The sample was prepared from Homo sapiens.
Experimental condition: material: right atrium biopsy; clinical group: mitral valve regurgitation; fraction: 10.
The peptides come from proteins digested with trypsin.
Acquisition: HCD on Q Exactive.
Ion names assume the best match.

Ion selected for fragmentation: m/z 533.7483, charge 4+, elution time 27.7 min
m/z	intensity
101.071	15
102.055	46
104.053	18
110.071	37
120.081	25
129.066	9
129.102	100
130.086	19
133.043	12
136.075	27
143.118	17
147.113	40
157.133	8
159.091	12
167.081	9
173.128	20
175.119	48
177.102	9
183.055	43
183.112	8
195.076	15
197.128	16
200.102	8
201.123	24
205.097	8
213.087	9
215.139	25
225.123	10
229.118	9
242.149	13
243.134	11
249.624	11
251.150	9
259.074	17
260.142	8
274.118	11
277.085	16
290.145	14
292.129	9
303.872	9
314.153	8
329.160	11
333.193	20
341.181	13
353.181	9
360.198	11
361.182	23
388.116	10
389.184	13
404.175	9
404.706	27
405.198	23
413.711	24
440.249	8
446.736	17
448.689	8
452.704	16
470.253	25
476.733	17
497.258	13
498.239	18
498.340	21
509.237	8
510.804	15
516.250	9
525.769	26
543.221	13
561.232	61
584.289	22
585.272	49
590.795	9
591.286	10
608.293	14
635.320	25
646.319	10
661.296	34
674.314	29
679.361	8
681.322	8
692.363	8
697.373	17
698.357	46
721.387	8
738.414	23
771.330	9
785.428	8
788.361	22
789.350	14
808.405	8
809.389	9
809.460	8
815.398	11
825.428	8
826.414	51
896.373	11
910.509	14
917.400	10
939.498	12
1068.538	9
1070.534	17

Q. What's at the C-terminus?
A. R, that is, arginine.

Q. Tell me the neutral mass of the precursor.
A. The value is 2130.964 Da, the product of (m/z − 1.00728) and 4.

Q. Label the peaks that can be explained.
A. 101.071 immonium Q, 102.055 immonium E, 104.053 immonium M, 110.071 immonium H, 175.119 y1, 249.624 y4++, 260.142 b2, 290.145 y2, 361.182 y3, 389.184 b3, 404.706 y7-H2O++, 405.198 y7-NH3++, 413.711 y7++, 470.253 y8++, 498.239 y4, 525.769 y9-H2O++, 543.221 b5-H2O, 561.232 b5, 585.272 y5, 608.293 y10++, 646.319 a6, 674.314 b6, 698.357 y6, 771.330 b7-NH3, 788.361 b7, 808.405 y7-H2O, 809.389 y7-NH3, 826.414 y7, 917.400 b8, 939.498 y8, 1068.538 y9

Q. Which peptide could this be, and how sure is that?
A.
1) KMEGDLNEM[Oxidation]EIQLSHAN[Deamidated]R	0.99

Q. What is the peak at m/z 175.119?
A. mz=175.119; ion=y1; description=the last residue (R), charge 1+

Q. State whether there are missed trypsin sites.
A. Missed after K1; count 1.

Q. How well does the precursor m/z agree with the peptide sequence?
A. From the calculated m/z, 533.7491, an error of -1.6 ppm follows.